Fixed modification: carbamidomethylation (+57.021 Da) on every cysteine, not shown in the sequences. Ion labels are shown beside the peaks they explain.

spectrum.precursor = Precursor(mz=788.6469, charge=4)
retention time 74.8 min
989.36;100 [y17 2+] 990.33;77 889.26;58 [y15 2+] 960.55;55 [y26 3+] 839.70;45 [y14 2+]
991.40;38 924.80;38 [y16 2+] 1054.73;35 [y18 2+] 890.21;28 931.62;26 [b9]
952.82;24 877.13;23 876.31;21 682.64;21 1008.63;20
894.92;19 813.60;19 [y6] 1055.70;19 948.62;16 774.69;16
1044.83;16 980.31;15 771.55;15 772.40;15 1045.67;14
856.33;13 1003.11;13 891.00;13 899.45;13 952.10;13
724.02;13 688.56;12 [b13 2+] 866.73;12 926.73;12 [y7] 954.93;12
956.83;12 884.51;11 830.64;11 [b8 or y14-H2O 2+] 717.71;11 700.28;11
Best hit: CIGQGKGETLMEAVNEAAQHTLLNYYLK (99%)
Mods: only the fixed ones
Formula: C137H219N37O44S2
Error: +3.4 ppm
Bond coverage: 9 of 27
Protein: Spliced leader RNA PSE-promoter transcription factor, putative (Tb07.27M11.650, Q57WR3)
Location: 537-564
Protein's organism: Trypanosoma brucei
Observed mass: 3150.558 Da
Residues whose order the peaks leave open: C1-I2, G3-T9, N15-T21, L23-K28

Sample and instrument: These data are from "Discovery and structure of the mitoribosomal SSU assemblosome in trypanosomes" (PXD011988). This one is from Trypanosoma brucei brucei TREU927. Conditions of this sample: strain: TREU927; material: affinity-purified mitoribosomal small subunit assembly intermediate. Cleavage enzyme: trypsin. Spectrometer: LTQ Orbitrap Elite. Expect fragment mass errors of up to 0.5 m/z.